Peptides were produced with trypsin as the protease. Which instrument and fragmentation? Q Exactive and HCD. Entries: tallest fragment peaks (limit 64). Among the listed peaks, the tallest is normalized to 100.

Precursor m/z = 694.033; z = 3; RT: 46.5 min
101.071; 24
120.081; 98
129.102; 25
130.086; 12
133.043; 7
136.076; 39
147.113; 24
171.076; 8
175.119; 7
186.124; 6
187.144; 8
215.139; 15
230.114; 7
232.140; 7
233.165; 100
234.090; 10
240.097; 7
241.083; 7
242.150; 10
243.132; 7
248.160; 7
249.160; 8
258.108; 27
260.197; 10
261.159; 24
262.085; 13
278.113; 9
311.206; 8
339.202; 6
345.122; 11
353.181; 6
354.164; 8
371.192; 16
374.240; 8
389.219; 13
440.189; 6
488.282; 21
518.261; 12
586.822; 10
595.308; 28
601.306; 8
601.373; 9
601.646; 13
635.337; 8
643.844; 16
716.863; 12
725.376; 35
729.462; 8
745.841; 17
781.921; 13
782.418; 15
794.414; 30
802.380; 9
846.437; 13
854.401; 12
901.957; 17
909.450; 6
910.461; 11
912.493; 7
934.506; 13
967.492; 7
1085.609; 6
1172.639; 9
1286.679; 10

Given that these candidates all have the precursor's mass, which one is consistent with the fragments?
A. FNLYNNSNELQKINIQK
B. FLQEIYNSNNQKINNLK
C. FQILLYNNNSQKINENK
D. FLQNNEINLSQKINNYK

FLQEIYNSNNQKINNLK, choice B. The b and y ions that match come to 2 for A, 20 for B, 6 for C and 6 for D.

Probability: 0.99
Fragment matches: 101.071 immonium Q, 120.081 immonium F, 129.102 y1-H2O, 130.086 y1-NH3, 136.076 immonium Y, 147.113 y1, 215.139 int. EI-CO, 230.114 int. QE-CO, 233.165 a2, 240.097 int. QE-H2O, 242.150 int. LQ, 243.132 int. EI, 258.108 int. QE, 260.197 y2, 261.159 b2, 278.113 int. YN, 353.181 int. LQE-H2O, 371.192 int. LQE, 374.240 y3, 389.219 b3, 488.282 y4, 518.261 b4, 586.822 y10++, 601.373 y5, 635.337 y11-NH3++, 643.844 y11++, 716.863 y12-NH3++, 725.376 y12++, 729.462 y6, 781.921 y13++, 782.418 y13++ 13C, 794.414 b6, 846.437 y14++, 910.461 y15++, 967.492 b16++, 1085.609 y9, 1172.639 y10, 1286.679 y11